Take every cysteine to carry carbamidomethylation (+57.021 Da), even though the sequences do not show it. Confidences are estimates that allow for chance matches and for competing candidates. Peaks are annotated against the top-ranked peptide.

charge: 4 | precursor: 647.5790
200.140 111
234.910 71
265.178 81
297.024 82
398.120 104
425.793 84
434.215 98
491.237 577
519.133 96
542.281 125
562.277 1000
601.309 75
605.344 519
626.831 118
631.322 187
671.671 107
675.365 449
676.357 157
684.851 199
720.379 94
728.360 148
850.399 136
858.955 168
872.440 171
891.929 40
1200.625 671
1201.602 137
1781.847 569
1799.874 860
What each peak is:
y4 434.215
y5 491.237
y6 562.277
y7 675.365
b13^2 684.851
b14^2 728.360
b18 1799.874
y13-H2O 1201.602
y13-H2O^2 601.309
b18-H2O 1781.847
b18-NH3^2 891.929
Candidates, best first:
1) GVHTGSRVFMQPASEGTGIIAGGAMR - 0.90
Modifications: none
Elemental formula: C109H179N35O34S2
Theoretical neutral mass: 2586.2795 Da
Precursor mass error: +2.9 ppm
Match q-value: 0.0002
Source protein: Small ribosomal subunit protein uS5 (rpsE, P0A7W4)
Location: 87-112
Species: Salmonella typhimurium
Residues the ladder does not order: G1-A13, E15-G18, G23-R26

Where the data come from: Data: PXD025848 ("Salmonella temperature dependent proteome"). Derived from Salmonella enterica subsp. enterica serovar Typhimurium str. 14028S. Sample details: strain: 14028s (NCTC 12023); genotype: wild type; material: whole cell lysate; treatment: growth temperature 20 °C; medium: LB medium. The peptides result from digestion with trypsin. Acquisition was done on Q Exactive.